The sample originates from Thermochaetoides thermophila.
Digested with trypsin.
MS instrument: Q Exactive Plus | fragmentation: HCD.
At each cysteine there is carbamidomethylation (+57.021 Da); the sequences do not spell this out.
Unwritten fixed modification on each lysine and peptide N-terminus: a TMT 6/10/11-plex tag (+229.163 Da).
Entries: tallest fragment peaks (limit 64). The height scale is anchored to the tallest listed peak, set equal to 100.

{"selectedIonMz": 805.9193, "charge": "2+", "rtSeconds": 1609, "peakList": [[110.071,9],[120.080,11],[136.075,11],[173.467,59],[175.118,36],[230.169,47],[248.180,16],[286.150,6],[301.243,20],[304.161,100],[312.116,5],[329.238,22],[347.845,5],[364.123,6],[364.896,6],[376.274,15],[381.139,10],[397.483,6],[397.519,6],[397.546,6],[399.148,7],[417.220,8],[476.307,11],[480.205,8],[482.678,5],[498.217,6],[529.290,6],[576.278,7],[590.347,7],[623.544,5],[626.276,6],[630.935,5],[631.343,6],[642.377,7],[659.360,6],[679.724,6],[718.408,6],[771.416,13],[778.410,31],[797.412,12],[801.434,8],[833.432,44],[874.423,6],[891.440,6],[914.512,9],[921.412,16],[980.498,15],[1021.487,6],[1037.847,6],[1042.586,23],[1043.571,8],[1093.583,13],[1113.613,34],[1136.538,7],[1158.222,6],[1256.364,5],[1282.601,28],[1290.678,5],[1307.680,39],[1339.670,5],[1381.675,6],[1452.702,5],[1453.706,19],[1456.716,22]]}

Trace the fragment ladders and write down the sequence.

The neutral mass is 1609.824 Da for the 2+ precursor at m/z 805.9193.

Reading the y ions from the C-terminus, with water plus a proton (19.018) as the start:
y1 175.118: +156.100 = R
y2 304.161: +129.043 = E
y(n) 631.343: +327.182 = a stretch of undetermined residues
y(n) 778.410: +147.067 = F
y(n) 1021.487: +243.077 = perhaps D + Q, or E + N (order unknown)
y(n) 1282.601: +261.114 = perhaps F + N (order unknown)
Taking the last y ion from MH+ leaves 328.23 = V with the terminal +229.16

Take a proton (1.007) as the start and read the b series from the N-terminus:
b1 329.238: +328.231 = V with the terminal +229.16
b2 476.307: +147.069 = F
b3 590.347: +114.040 = N
b4 718.408: +128.061 = Q
b5 833.432: +115.024 = D
b6 980.498: +147.066 = F
b7 1093.583: +113.085 = L/I
b9 1307.680: +214.097 = perhaps D + V (order unknown)
Gap between the last b ion and the whole peptide (MH+, less water): 285.14 = perhaps E + R, or V + W (order unknown)

Result: VFNQDFL[214.097 Da]ER, incomplete where a mass is shown. Leu and Ile weigh the same, so both are written L.

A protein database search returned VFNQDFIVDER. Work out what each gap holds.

VD weighs 214.095, for the gap of 214.097.
Its calculated mass is 1609.830 Da, and the precursor gives 1609.824.

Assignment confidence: 99%
Explained peaks:
F immonium: 120.080
y1: 175.118
whole tag: 230.169
y2-H2O: 286.150
a1: 301.243
y2: 304.161
b1: 329.238
b2: 476.307
b3: 590.347
y5: 631.343
b4: 718.408
y6: 778.410
p-NH3++: 797.412
b5: 833.432
b6: 980.498
y8: 1021.487
b7: 1093.583
y10: 1282.601
b9: 1307.680